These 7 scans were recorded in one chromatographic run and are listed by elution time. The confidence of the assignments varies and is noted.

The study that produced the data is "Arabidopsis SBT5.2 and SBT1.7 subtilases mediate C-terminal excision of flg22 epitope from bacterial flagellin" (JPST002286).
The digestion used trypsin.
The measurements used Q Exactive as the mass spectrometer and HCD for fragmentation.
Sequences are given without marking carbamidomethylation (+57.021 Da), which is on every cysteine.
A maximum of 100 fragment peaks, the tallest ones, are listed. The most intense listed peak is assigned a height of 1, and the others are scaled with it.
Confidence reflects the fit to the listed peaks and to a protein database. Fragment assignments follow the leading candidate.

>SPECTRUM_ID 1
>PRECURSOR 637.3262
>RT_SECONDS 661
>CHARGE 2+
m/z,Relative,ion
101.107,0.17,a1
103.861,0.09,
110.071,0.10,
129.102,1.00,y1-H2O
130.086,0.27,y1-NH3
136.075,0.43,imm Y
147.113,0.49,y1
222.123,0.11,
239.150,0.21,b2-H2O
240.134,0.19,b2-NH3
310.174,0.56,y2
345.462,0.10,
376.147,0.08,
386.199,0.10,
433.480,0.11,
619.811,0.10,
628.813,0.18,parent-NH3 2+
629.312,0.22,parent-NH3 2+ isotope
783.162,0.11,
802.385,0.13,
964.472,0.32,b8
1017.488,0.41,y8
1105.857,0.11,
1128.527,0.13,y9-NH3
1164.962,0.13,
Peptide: KQSQYETVYK
Est. probability: 0.90
Error: +2.2 ppm; Bond coverage: 3 of 9

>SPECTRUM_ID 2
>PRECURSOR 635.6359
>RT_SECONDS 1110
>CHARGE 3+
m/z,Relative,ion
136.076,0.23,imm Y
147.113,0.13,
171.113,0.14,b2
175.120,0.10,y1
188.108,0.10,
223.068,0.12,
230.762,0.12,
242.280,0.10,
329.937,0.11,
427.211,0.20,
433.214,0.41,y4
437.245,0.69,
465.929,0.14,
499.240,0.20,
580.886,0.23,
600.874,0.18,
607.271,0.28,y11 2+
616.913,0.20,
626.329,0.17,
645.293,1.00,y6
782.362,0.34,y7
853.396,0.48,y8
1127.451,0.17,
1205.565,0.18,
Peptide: IGTGSYLNM(+15.99)VAHPDGSNR
Est. probability: 0.90
Error: +0.6 ppm; Bond coverage: 7 of 17

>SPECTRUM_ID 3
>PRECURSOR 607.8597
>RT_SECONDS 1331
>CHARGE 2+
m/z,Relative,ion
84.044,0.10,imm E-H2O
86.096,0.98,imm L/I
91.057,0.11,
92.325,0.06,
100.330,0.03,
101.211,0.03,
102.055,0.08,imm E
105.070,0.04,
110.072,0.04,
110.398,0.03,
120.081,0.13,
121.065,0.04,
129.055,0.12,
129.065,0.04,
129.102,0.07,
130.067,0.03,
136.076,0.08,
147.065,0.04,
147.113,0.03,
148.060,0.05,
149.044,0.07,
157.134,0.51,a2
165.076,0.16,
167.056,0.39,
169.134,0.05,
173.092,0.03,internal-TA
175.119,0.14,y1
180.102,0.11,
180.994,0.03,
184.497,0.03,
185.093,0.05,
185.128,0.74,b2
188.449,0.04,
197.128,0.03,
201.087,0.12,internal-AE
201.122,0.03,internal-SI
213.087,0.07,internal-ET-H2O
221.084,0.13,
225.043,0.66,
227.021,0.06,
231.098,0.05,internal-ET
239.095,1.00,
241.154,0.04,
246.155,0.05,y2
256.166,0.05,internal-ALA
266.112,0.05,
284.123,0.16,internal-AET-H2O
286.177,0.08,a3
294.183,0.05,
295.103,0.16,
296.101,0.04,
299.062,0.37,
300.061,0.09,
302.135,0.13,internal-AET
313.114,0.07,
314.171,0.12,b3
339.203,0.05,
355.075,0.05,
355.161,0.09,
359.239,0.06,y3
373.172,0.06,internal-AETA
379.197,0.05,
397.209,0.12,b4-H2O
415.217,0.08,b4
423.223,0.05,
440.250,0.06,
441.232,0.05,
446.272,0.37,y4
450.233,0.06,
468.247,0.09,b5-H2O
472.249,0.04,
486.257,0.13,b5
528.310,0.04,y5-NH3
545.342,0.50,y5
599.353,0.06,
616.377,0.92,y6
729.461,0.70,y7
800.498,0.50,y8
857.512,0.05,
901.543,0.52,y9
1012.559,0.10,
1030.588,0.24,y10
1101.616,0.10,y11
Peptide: LAETALAVSIAR
Est. probability: 0.99
Error: +1.5 ppm; Bond coverage: 11 of 11

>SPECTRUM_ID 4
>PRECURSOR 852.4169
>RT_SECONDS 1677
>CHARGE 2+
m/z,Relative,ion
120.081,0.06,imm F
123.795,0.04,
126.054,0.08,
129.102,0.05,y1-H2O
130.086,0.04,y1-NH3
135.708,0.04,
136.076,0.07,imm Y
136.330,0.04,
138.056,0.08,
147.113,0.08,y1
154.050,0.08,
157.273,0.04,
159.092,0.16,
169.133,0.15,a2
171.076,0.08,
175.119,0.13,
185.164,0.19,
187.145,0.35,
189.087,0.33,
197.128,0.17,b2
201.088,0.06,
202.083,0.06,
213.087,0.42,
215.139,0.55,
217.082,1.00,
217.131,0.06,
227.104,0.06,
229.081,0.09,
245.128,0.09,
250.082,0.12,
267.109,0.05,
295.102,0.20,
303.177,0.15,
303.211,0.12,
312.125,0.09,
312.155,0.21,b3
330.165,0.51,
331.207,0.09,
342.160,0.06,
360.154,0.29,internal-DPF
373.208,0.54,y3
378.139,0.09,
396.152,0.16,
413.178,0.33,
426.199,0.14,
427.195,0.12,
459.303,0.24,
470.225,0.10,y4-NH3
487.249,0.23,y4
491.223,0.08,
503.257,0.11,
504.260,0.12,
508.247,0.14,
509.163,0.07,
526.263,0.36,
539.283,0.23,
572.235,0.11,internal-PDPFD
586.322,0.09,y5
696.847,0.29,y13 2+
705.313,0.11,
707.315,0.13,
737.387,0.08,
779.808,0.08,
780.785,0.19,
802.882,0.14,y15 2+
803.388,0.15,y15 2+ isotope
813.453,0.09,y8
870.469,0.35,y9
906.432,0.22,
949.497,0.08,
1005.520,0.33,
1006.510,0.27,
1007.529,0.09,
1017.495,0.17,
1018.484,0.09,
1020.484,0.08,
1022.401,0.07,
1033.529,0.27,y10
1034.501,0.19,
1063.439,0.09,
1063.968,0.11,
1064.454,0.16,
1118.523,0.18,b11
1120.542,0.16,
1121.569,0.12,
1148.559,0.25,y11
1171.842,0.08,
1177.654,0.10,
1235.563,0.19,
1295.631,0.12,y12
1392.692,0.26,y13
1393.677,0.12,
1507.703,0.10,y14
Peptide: VPDPFDYGGGLVNPEK
Est. probability: 0.99
Error: -0.6 ppm; Bond coverage: 12 of 15

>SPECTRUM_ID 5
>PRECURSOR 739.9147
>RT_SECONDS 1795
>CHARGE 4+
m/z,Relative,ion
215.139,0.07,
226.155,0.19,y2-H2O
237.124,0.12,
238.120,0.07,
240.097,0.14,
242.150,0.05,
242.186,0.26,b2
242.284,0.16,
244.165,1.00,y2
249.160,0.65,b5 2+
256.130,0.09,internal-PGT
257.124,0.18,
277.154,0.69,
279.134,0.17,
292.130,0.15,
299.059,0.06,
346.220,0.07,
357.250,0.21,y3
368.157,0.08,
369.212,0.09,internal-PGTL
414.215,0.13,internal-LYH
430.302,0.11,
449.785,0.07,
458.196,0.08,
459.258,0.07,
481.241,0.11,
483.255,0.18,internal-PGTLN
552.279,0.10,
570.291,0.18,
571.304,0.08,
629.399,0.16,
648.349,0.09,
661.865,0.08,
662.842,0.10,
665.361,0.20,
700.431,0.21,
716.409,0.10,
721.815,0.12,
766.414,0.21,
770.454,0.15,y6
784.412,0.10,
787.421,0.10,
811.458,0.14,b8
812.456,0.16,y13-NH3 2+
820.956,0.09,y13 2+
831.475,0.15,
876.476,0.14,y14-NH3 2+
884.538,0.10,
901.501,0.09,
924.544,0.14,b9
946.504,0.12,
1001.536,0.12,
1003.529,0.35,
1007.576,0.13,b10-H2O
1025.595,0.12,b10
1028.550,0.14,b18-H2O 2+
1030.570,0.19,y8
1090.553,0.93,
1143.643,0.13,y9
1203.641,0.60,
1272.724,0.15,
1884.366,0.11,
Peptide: LKPGTLNSLTYQQQIQLM(+15.99)LYHIIPK
Est. probability: 0.90
Error: +1.4 ppm; Bond coverage: 11 of 24

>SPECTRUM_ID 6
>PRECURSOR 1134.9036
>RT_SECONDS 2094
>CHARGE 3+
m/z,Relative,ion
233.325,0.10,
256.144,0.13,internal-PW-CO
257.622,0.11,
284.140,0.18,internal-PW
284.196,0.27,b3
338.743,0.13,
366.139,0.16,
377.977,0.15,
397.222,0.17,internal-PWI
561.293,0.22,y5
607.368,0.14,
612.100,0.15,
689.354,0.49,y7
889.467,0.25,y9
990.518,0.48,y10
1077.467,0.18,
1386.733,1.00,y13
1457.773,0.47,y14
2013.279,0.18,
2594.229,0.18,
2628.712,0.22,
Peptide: GILVSCSAGNAGPSSSSLSNVAPWITTVGAGTLDR
Est. probability: 0.60

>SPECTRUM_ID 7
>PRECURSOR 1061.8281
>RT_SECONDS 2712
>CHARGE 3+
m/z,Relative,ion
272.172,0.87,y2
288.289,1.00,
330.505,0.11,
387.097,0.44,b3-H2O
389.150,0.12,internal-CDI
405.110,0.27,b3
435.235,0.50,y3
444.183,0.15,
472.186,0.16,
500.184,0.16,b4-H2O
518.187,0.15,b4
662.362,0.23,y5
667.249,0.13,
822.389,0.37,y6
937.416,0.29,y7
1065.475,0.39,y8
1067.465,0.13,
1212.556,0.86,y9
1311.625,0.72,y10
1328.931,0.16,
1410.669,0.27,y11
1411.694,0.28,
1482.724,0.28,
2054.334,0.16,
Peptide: ECDIYGTVDFIFGNAAVVFQDCNLYPR
Est. probability: 0.90
Error: +4.6 ppm; Bond coverage: 11 of 26